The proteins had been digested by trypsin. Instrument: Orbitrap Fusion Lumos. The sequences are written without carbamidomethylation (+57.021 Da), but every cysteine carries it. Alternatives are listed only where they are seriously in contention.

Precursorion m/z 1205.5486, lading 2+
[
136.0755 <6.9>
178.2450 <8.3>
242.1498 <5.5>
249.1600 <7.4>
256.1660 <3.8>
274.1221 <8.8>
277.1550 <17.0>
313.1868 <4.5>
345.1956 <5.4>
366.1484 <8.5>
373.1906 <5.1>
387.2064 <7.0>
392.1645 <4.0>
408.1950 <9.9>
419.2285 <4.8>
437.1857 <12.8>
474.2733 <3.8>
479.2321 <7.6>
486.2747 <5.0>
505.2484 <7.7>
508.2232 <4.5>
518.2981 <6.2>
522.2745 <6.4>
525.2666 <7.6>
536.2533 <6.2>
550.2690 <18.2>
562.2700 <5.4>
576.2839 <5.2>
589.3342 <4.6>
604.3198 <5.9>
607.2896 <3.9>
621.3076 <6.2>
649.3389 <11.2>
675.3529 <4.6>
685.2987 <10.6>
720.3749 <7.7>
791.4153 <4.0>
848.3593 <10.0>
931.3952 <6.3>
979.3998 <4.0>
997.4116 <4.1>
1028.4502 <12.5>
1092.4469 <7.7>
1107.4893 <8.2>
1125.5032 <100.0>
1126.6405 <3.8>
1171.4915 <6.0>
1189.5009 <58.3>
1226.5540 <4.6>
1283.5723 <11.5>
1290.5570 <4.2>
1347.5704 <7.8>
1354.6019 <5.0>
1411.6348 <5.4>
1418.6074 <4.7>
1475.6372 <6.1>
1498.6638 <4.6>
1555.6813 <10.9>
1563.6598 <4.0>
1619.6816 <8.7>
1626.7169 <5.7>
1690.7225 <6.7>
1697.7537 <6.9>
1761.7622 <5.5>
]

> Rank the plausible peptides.
#1 LYMAAVAAGSGAGTPPM[Oxidation]YCGGTYK (almost certain)

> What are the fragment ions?
136.0755 immonium Y
242.1498 internal-AAV
249.1600 a2+
274.1221 internal-MAA
277.1550 b2+
313.1868 internal-AAVA
366.1484 internal-YMA
373.1906 internal-MAAV
408.1950 b3+
437.1857 internal-YMAA
479.2321 b4+
522.2745 a5+
525.2666 y5+
550.2690 b5+
649.3389 b6+
685.2987 y6+
720.3749 b7+
791.4153 b8+
848.3593 y7+
931.3952 y8-CH4SO+
1028.4502 y9-CH4SO+
1092.4469 y9+
1125.5032 y10-CH4SO+
1171.4915 y10-H2O+
1189.5009 y10+
1226.5540 y11-CH4SO+
1283.5723 y12-CH4SO+
1290.5570 y11+
1347.5704 y12+
1354.6019 y13-CH4SO+
1411.6348 y14-CH4SO+
1418.6074 y13+
1475.6372 y14+
1498.6638 y15-CH4SO+
1555.6813 y16-CH4SO+
1619.6816 y16+
1626.7169 y17-CH4SO+
1690.7225 y17+
1697.7537 y18-CH4SO+
1761.7622 y18+